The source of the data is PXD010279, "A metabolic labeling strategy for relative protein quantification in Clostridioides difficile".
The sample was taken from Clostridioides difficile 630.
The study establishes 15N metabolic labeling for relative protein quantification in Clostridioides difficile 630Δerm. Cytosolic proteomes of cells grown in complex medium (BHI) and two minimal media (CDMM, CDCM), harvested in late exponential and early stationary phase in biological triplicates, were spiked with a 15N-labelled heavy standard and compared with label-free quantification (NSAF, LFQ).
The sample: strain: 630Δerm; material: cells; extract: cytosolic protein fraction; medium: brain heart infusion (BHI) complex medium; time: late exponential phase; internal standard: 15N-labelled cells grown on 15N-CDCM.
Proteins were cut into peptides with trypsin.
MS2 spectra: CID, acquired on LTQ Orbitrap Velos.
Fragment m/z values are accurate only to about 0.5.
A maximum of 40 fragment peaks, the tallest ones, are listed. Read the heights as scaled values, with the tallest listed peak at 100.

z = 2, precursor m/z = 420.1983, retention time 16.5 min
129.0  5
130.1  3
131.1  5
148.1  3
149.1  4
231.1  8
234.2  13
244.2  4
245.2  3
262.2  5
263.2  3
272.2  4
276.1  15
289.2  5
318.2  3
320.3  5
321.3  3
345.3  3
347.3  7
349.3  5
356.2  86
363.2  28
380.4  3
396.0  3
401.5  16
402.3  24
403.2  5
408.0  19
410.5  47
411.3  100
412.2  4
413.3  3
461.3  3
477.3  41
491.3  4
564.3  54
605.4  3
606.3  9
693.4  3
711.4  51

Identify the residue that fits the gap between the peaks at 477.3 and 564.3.
The spacing comes out at 87.0. That corresponds to serine (S), residue mass 87.0.

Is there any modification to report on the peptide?
Negative.

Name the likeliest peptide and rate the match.
* GAFSGADSK (0.99)

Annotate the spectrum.
411.3 is precursor-H2O²⁺; 356.2 is y7²⁺; 564.3 is y6; 711.4 is y7; 477.3 is y5; 363.2 is b4; 402.3 is b5-H2O or y4-H2O; 276.1 is b3; 234.2 is y2; 606.3 is b7; 129.0 is b2; 349.3 is y3; 491.3 is b6; 345.3 is b4-H2O

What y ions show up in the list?
y2, y3, y5, y6 and y7.